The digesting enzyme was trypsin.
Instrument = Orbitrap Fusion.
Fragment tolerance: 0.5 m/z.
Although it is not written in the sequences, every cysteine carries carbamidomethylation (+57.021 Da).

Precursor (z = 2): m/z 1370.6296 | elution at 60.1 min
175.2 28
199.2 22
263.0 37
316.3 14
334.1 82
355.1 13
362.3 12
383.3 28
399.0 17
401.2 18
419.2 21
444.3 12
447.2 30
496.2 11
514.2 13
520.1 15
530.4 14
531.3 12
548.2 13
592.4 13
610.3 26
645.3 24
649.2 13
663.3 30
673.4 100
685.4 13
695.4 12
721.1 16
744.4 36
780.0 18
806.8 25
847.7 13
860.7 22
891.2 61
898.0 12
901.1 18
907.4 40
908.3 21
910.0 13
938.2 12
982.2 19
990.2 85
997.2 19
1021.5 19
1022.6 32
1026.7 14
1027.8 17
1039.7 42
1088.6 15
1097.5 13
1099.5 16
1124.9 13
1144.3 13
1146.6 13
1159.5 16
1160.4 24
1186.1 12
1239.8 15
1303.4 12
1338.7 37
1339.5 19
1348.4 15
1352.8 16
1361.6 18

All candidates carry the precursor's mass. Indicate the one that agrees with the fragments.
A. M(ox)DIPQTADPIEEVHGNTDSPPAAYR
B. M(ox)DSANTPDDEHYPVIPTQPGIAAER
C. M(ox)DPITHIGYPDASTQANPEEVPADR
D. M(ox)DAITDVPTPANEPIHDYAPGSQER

D, that is, M(ox)DAITDVPTPANEPIHDYAPGSQER.

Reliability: 99%
Explained peaks:
175.2  y1
263.0  b2
334.1  b3
419.2  a4
447.2  b4
548.2  b5
645.3  b6-H2O
663.3  b6
673.4  y6
685.4  y12^2
744.4  y7
891.2  y16^2
907.4  y8
908.3  y8 M+1
990.2  y18^2
1022.6  y9
1039.7  y19^2
1159.5  y10
1239.8  y23^2
1361.6  parent-H2O^2